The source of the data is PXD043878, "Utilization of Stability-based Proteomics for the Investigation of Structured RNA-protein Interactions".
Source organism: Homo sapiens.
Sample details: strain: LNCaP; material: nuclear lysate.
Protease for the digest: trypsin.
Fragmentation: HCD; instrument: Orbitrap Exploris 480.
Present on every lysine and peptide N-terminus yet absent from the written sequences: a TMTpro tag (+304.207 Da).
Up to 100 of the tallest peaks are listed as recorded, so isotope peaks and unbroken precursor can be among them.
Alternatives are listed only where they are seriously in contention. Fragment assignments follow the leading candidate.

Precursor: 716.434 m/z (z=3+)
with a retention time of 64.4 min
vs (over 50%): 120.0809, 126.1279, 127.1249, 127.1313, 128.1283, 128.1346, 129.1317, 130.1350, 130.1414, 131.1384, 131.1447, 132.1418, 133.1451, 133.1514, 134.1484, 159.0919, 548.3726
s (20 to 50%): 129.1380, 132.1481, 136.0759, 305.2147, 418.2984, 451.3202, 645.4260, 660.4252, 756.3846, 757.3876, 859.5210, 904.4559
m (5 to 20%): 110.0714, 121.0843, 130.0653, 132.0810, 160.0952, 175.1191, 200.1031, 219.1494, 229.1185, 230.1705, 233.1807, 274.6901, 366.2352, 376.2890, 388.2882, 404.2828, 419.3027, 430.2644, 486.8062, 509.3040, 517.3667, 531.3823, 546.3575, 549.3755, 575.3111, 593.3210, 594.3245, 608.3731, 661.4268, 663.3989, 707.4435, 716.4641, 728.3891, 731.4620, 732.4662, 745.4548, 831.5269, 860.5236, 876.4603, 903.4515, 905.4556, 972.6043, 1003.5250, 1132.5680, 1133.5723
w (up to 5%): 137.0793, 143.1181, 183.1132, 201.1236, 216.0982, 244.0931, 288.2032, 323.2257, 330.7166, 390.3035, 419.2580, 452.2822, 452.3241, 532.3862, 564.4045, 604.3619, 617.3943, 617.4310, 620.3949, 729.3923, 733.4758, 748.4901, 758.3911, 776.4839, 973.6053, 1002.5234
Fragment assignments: 451.3202 y1 +K, 548.3726 y2 +P, 274.6901 y2++, 663.3989 y3 +D, 776.4839 y4 +I, 418.2984 b1 +L, 531.3823 b2 +L, 660.4252 b3 +E, 731.4620 b4 +A, 859.5210 b5 +Q, 972.6043 b6 +I, 390.3035 a1, 831.5269 a5, 216.0982 internal TGG, 305.2147 intact tag, 126.1279 reporter ion, 127.1249 reporter ion, 127.1313 reporter ion, 128.1283 reporter ion, 128.1346 reporter ion, 129.1317 reporter ion, 129.1380 reporter ion, 130.1350 reporter ion, 130.1414 reporter ion, 131.1384 reporter ion, 131.1447 reporter ion, 132.1418 reporter ion, 132.1481 reporter ion, 133.1451 reporter ion, 133.1514 reporter ion, 134.1484 reporter ion, 419.3027 b1 iso1, 452.3241 y1 iso1, 532.3862 b2 iso1, 549.3755 y2 iso1, 661.4268 b3 iso1, 732.4662 b4 iso1, 733.4758 b4 iso2, 860.5236 b5 iso1, 973.6053 b6 iso1
Top hit: LLEAQIATGGIIDPK
Estimated confidence: 0.99
Next best: none in contention
Mods: only the fixed ones; Elemental formula: C85[13C]14H169N19[15N]4O28; Theoretical neutral mass: 2146.2859 Da; Protein: Desmoplakin (DSP, P15924); Measured neutral mass: 2146.280 Da